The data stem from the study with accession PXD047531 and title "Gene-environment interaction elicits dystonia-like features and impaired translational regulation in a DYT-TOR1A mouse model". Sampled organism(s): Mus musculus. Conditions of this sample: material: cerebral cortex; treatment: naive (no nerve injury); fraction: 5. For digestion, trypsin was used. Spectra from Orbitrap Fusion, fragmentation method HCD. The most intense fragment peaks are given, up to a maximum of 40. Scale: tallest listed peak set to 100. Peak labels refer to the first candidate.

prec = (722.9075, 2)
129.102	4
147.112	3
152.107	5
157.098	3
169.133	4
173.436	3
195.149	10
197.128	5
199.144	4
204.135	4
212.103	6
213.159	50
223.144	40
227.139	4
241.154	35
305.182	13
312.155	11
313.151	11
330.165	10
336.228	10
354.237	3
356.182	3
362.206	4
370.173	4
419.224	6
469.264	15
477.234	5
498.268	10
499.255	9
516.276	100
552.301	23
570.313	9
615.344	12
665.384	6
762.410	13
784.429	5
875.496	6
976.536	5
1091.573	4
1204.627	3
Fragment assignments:
m/z 129.10: y1-H2O
m/z 147.11: y1
m/z 169.13: VP-CO internal
m/z 197.13: VP internal
m/z 204.14: y2
m/z 212.10: PN internal
m/z 213.16: a2
m/z 223.14: b2-H2O
m/z 241.15: b2
m/z 305.18: y3
m/z 312.16: TLD-H2O internal
m/z 313.15: PNT internal
m/z 330.17: TLD internal
m/z 336.23: b3-H2O
m/z 354.24: b3
m/z 362.21: TIF internal
m/z 370.17: PNTG internal
m/z 419.22: y4
m/z 469.26: b4
m/z 477.23: DTIF internal
m/z 498.27: y5-H2O
m/z 499.26: y5-NH3
m/z 516.28: y5
m/z 552.30: b5-H2O
m/z 570.31: b5
m/z 615.34: y6
m/z 665.38: b6-H2O
m/z 762.41: y7
m/z 875.50: y8
m/z 976.54: y9
m/z 1091.57: y10
Putative peptide: (+26.02)-LTLDTIFVPNTGK
Confidence: 0.90
Mods: an acetaldehyde adduct on the N-terminus; Theoretical neutral mass: 1443.7973 Da; Intensity explained: 92%; Cleavages seen: 11 of 12; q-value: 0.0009; Protein's organism: Mus musculus; Measured neutral mass: 1443.800 Da